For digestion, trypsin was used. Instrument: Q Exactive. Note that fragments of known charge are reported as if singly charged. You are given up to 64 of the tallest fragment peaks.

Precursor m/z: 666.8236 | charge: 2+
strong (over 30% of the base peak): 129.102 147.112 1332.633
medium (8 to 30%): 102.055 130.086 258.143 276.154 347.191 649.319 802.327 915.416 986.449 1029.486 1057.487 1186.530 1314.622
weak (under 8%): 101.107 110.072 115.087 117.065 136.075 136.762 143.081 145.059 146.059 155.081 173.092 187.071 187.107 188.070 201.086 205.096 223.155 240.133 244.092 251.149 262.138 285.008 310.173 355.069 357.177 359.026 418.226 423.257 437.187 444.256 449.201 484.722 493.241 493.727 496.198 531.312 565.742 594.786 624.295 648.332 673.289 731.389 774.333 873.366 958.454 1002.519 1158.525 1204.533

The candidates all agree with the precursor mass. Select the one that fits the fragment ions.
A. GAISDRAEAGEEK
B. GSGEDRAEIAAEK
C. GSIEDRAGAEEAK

Chosen: B (GSGEDRAEIAAEK). b and y ions matched in the spectrum: 4 for A, 17 for B and 8 for C.

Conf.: 0.99
Fragment assignments:
immonium K: 101.11
immonium E: 102.06
internal-AA-CO: 115.09
a2: 117.07
y1-H2O: 129.10
y1-NH3: 130.09
internal-AA: 143.08
b2: 145.06
y1: 147.11
internal-AE-CO: 173.09
internal-GE: 187.07
internal-AE: 201.09
y2-H2O: 258.14
y2: 276.15
y3: 347.19
y4: 418.23
y8²⁺: 444.26
b9-H2O²⁺: 449.20
b10-H2O²⁺: 484.72
b10²⁺: 493.73
y5: 531.31
y11²⁺: 594.79
b7: 673.29
y7: 731.39
a8: 774.33
b8: 802.33
b9: 915.42
a10: 958.45
b10: 986.45
y9: 1002.52
a11: 1029.49
b11: 1057.49
b12: 1186.53
precursor: 1332.63